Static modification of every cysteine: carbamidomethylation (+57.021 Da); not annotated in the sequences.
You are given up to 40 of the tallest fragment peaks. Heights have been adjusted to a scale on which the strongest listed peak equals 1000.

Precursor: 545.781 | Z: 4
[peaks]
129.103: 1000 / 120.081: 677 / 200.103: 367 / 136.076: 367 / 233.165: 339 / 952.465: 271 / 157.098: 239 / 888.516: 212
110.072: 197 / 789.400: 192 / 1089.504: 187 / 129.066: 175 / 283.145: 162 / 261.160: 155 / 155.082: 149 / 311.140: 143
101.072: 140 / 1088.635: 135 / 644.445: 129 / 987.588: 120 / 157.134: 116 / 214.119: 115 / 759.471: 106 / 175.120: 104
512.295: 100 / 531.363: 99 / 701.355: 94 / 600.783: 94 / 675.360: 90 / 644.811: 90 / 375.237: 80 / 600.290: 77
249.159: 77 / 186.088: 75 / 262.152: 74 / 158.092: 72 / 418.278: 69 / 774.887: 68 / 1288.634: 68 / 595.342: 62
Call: GVGAALYFLAQHYNYHLSR - secure, 99%
Elemental formula: C102H146N28O26
Calculated mass: 2179.0963 Da
Intensity explained: 78%
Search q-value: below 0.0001
Species: Neurospora crassa
Observed mass: 2179.095 Da
Order taken from the database: G1-V2, A4-Y7, A10-H12
Peak labels: imm(Q) 101.072, imm(H) 110.072, imm(F) 120.081, GA internal 129.066, a2 129.103, imm(Y) 136.076, b2 157.098, y1-NH3 158.092, y1 175.120, AQ internal 200.103, b3 214.119, FL-CO internal 233.165, FL internal 261.160, y2 262.152, YF-CO internal 283.145, YF internal 311.140, y3 375.237, y4 512.295, y9-H2O^2 600.290, y9-NH3^2 600.783, y10^2 644.811, y5 675.360, y11^2 701.355, y12^2 774.887, y6 789.400, y7 952.465, y10 1288.634

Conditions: Species: Neurospora crassa. Conditions of this sample: strain: FGSC 2489; genotype: wild type; medium: Vogel's salts, pre-grown on 2% sucrose; treatment: D-galacturonic acid + L-rhamnose; dose: 1 mM each; time: 2 minute. The sample was digested using trypsin. Analysis was carried out on Q Exactive.